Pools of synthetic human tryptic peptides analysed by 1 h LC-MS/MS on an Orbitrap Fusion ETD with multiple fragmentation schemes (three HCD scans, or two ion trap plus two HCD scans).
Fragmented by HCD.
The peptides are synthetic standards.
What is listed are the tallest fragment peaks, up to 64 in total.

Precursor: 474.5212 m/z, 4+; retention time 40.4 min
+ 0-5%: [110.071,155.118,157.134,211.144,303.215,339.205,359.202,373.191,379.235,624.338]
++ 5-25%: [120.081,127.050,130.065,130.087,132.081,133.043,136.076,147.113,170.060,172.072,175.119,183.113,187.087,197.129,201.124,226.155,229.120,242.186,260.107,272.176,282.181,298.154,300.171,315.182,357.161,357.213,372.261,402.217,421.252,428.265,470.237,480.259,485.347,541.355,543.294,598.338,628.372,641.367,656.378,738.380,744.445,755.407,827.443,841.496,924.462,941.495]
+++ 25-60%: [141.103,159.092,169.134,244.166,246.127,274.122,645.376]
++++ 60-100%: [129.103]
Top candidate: LWKIDLNGNPVC[+57.0215]LKPK, very strong, 99%
Chemical formula: C87H143N23O22S; Calculated mass: 1894.0499 Da; Intensity explained: 52%; Precursor neutral mass: 1894.056 Da
Marked peaks: 129.10 -> y1-H2O, 130.09 -> y1-NH3, 133.04 -> Imm-C(cam), 147.11 -> y1, 159.09 -> Imm-W, 226.16 -> y2-H2O, 244.17 -> y2, 272.18 -> a2, 300.17 -> b2, 357.16 -> int(PVC[+57.0215]), 357.21 -> int(KID), 372.26 -> y3, 373.19 -> int(VC[+57.0215]L), 402.22 -> int(C[+57.0215]LK), 421.25 -> y7++, 428.27 -> b3, 485.35 -> y4, 541.36 -> b4, 543.29 -> int(WKID), 598.34 -> int(PVC[+57.0215]LK), 645.38 -> y5, 656.38 -> b5, 744.45 -> y6, 841.50 -> y7